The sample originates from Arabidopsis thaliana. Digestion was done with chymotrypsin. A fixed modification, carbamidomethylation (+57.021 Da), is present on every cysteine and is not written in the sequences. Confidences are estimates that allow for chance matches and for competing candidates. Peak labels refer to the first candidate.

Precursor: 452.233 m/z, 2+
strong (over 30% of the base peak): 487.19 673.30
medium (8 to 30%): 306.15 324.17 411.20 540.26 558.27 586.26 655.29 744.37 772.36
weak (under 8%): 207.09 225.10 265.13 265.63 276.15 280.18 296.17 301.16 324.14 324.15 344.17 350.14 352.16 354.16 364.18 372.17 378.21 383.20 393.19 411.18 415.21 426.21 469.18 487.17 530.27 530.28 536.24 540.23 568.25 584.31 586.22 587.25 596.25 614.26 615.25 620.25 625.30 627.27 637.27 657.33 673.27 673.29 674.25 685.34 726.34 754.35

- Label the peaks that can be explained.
  324.17 (b3) | 411.20 (b4) | 558.27 (b5) | 673.30 (b6) | 772.36 (b7) | 306.15 (b3-H2O) | 393.19 (b4-H2O) | 540.26 (b5-H2O) | 655.29 (b6-H2O) | 754.35 (b7-H2O) | 296.17 (a3) | 383.20 (a4) | 530.28 (a5) | 744.37 (a7) | 225.10 (internal-HS) | 354.16 (internal-HSF-H2O) | 372.17 (internal-HSF) | 487.19 (internal-HSFD)

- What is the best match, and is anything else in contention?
  SVHSFDVL
Estimated probability: 0.99

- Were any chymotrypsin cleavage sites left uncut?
  The chain stayed uncut after F5, which makes 1.